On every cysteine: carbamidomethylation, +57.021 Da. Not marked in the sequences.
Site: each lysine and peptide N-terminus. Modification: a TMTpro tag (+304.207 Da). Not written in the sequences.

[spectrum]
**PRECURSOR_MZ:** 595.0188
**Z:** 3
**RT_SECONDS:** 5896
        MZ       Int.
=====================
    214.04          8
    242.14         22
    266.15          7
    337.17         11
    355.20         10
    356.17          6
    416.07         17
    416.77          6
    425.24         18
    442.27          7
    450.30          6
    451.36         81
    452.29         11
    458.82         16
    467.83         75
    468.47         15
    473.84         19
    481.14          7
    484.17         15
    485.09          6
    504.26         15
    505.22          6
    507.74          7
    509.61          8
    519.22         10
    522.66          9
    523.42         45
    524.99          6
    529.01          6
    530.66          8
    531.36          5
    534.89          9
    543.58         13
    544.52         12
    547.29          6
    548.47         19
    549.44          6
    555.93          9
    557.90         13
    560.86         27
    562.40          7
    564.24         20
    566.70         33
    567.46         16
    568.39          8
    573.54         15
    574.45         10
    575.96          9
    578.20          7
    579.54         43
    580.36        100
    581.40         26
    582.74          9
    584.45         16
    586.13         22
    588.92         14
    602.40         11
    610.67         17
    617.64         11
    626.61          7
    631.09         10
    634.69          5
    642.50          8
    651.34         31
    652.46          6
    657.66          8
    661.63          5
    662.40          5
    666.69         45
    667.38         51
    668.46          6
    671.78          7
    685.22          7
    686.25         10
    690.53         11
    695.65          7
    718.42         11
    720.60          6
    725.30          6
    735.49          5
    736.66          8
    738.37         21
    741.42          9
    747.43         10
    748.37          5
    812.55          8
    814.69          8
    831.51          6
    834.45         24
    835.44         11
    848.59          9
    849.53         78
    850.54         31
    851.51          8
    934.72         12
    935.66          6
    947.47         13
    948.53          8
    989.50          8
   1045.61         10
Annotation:
mz,ion
451.36,y1
580.36,y2
651.34,y3
738.37,y4
467.83,y6^2
690.53,y11^2
849.53,b6
425.24,b6^2
473.84,b7^2
1045.61,b8
523.42,b8^2
566.70,b9^2
666.69,b11^2
718.42,b5-H2O
831.51,b6-H2O
557.90,b9-H2O^2
602.40,b10^2 or y9-H2O^2
452.29,y1 isotope
581.40,y2 isotope
652.46,y3 isotope
850.54,b6 isotope
Top candidate: VASSSLPVSAEK (99%)
Molecular formula: C66[13C]14H137N15[15N]4O25 | Calculated monoisotopic mass: 1782.0384 Da | Precursor error: -2.2 ppm | Cleavages seen: 7 of 11 | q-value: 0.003 | From protein: Kinesin-like protein KIF16B (KIF16B, Q96L93) | Protein positions: 1096-1107 | Observed mass: 1782.035 Da | Order taken from the database: A2-L6

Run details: The sample comes from Homo sapiens. Recorded for this sample: strain: HEK293A; material: cells; extract: streptavidin pulldown of biotinylated proteins; multiplexed conditions: Galphaq(Q209L)-TurboID, Galphaq(wild type)-TurboID, TurboID-CaaX control. Digestion protease: trypsin. Instrument used: Orbitrap Fusion. Fragmentation used: CID. MS2 resolution: low (0.5 m/z tolerance).